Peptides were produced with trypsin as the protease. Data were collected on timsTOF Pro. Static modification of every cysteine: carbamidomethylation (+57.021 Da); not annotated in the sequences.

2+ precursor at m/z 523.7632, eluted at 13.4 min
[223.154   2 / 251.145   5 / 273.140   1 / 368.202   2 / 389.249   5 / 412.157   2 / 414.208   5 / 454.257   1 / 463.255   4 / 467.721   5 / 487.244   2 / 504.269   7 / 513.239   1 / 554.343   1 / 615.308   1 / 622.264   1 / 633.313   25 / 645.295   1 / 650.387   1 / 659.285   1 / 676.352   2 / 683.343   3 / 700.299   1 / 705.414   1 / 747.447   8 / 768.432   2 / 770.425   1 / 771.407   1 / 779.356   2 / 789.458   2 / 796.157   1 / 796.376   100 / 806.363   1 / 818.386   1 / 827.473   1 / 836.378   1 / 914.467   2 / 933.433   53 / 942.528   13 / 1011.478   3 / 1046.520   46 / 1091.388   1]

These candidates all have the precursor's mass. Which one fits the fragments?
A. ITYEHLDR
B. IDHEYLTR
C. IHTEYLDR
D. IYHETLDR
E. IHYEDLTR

E, IHYEDLTR. In terms of matched b and y ions, the counts are 1 for A, 2 for B, 2 for C, 4 for D and 6 for E.

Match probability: 99%
Explained peaks:
- a2+, 223.154
- b2+, 251.145
- y3+, 389.249
- b3+, 414.208
- y4-NH3+, 487.244
- y4+, 504.269
- y5-H2O+, 615.308
- y5+, 633.313
- y6-NH3+, 779.356
- y6+, 796.376
- y7+, 933.433
- precursor+, 1046.520